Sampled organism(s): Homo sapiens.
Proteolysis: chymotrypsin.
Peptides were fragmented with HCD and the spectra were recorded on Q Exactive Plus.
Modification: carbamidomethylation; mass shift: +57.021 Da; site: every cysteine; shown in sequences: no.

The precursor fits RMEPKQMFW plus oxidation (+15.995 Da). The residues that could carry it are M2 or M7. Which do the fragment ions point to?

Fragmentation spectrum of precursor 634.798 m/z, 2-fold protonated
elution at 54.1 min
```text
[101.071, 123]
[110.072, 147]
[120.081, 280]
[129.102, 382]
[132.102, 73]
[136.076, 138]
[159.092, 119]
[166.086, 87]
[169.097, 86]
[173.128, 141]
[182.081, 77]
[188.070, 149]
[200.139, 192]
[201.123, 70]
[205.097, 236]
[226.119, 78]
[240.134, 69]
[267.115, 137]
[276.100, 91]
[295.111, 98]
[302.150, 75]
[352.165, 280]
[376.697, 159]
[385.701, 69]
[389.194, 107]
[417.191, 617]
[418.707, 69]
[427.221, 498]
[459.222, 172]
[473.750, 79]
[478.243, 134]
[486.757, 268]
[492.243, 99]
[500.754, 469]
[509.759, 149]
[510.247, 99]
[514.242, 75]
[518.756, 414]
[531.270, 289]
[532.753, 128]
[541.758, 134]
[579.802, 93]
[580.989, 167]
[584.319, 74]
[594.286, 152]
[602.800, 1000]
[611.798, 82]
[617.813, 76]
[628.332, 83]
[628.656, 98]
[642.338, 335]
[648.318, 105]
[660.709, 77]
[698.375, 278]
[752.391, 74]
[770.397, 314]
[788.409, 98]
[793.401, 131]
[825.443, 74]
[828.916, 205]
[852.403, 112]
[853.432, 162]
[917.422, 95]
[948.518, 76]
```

The modification must be on M7, not on M2, to fit b3 at 417.191, b5 at 642.338 and b6 at 770.397. The peptide is RMEPKQM[Oxidation]FW, with the modification on M7.

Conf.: near certain, 99%
Assigned peaks: 101.071 Q immonium, 120.081 F immonium, 159.092 W immonium, 205.097 y1, 352.165 y2, 376.697 b6-18^2, 385.701 b6^2, 389.194 a3, 417.191 b3, 459.222 b7^2, 514.242 b4, 532.753 b8^2, 602.800 precursor-64^2, 642.338 b5, 648.318 int PKQM[Oxidation]F, 752.391 b6-18, 770.397 b6, 788.409 y6-64, 852.403 y6, 853.432 b7-64